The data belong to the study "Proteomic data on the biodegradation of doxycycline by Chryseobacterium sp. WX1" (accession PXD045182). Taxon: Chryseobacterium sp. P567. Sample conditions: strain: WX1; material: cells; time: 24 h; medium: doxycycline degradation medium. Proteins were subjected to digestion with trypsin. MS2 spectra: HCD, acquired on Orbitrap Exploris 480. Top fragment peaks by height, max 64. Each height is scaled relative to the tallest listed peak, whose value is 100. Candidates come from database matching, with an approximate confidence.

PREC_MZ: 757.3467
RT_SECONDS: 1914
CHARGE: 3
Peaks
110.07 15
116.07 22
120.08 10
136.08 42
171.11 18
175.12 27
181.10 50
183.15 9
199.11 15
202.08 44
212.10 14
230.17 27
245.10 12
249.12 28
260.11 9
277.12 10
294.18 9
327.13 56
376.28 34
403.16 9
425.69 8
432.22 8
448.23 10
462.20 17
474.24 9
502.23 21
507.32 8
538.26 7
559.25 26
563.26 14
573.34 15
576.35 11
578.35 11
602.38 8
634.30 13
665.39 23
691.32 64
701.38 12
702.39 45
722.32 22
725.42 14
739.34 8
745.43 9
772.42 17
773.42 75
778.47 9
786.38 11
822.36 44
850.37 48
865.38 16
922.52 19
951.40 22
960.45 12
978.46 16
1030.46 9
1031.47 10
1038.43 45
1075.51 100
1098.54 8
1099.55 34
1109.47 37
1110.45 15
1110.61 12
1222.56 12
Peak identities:
175.12: y1
432.22: y3
563.26: y4
634.30: y5
691.32: y6
822.36: y7
951.40: y8
1038.43: y9
1109.47: y10
1222.56: y11
245.10: b2
403.16: b4
502.23: b5
559.25: b6
722.32: b7
850.37: b8
181.10: b2-CH4SO
786.38: b8-CH4SO
1030.46: b10-H2O
474.24: a5
260.11: int MGA
136.08: imm Y
1031.47: b10-H2O iso1
Interpretation: M[Oxidation]PSAVGYQPTLASEMGAMQER, probability 0.98
Modified residues: oxidation on M1
Theoretical neutral mass: 2269.0177 Da
Error: +0.2 ppm
Matched intensity: 40%
Bonds covered: 16 of 20
Observed mass: 2269.018 Da
Order not shown by the fragments: M1-P2, S3-A4, P9-T10, Q19-E20